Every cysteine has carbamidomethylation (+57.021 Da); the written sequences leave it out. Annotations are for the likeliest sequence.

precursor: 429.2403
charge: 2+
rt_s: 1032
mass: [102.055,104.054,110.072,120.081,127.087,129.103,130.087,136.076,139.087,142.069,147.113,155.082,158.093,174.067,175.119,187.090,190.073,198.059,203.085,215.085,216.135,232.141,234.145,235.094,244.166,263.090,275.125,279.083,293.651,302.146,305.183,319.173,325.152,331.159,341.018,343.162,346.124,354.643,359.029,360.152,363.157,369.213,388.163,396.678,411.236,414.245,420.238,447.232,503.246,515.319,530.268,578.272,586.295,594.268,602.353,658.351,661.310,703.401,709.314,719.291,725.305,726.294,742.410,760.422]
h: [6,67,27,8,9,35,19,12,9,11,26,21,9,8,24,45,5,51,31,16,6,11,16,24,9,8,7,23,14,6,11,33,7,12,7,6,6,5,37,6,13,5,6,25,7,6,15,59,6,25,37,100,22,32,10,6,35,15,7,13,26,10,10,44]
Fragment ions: 127.09 is a(2), 129.10 is y(1)-H2O, 130.09 is y(1)-NH3, 147.11 is y(1), 155.08 is b(2), 216.14 is y(2)-H2O, 234.15 is y(2), 305.18 is y(3), 325.15 is b(4)-H2O, 343.16 is b(4), 420.24 is parent-H2O++, 515.32 is y(5), 602.35 is y(6), 703.40 is y(7), 742.41 is y(8)-H2O, 760.42 is y(8)
Best match: PGTSPLASK
How sure: 99%
Alternatives: none found
Mods: none | Formula: C37H64N10O13 | Calculated mass: 856.4654 Da | Error: +0.7 ppm | Intensity explained: 22% | Cleavages seen: 7 of 8 | Protein match: Obscurin (OBSCN, Q5VST9) | Protein positions: 4826-4834 | Protein's organism: Homo sapiens

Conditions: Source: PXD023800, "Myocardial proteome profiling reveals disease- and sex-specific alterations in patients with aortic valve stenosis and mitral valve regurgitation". The sample derives from Homo sapiens. Recorded for this sample: run type: pooled QC; method: Q Exactive HF-X, label-free data-dependent acquisition, unfractionated. Digestion was done with trypsin. Dissociation method: HCD.